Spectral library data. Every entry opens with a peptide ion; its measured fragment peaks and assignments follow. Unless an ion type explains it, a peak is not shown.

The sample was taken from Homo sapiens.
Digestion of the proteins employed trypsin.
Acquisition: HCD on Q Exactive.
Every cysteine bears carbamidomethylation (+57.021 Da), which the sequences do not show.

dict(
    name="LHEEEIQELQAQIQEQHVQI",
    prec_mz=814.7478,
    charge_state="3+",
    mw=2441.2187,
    data={200.103: (175, "int QA"), 228.134: (66, "int VQ"), 237.135: (89, "int HV"), 242.149: (399, "y_2-18"), 243.133: (142, "y_2-17"), 251.150: (199, "b_2"), 258.108: (179, "int QE"), 260.160: (82, "y_2"), 353.181: (117, "int EIQ-18"), 365.193: (78, "int QHV"), 371.191: (176, "int EIQ"), 380.193: (107, "b_3"), 440.214: (116, "b_7^2"), 484.277: (68, "int IQEL"), 494.235: (72, "int EQHV"), 496.289: (206, "y_4"), 504.735: (295, "b_8^2"), 509.235: (90, "b_4"), 561.277: (93, "b_9^2"), 607.323: (67, "y_5-17"), 624.351: (97, "y_5"), 638.277: (430, "b_5"), 660.825: (124, "b_11^2"), 723.367: (82, "a_6"), 735.381: (183, "y_6-18"), 751.361: (574, "b_6"), 753.386: (226, "y_6"), 863.435: (259, "y_7-18"), 864.427: (285, "y_7-17"), 879.420: (403, "b_7"), 881.444: (331, "y_7"), 990.448: (68, "b_8-18"), 994.530: (331, "y_8"), 1008.463: (999, "b_8"), 1105.565: (165, "y_9-17"), 1121.547: (391, "b_9"), 1193.627: (270, "y_10"), 1249.605: (172, "b_10"), 1304.659: (118, "y_11-17"), 1320.642: (134, "b_11"), 1448.706: (87, "b_12")}
)
Match probability: 99%

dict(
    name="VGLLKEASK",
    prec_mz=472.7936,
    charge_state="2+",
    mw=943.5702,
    data={72.081: (561, "immonium V"), 84.045: (182, "immonium E-18"), 84.081: (645, "immonium K-17"), 86.097: (999, "immonium L/I"), 102.055: (126, "immonium E"), 129.102: (837, "a_2"), 130.086: (240, "y_1-17"), 147.113: (311, "y_1"), 157.097: (78, "b_2"), 258.144: (51, "int KE"), 270.180: (58, "b_3"), 394.745: (70, "y_7^2"), 423.259: (202, "y_8^2"), 434.224: (56, "y_4"), 464.280: (430, "precursor-17^2"), 562.320: (101, "y_5"), 675.400: (119, "y_6"), 770.466: (91, "y_7-18"), 788.481: (134, "y_7"), 845.519: (79, "y_8")}
)
Match probability: 99%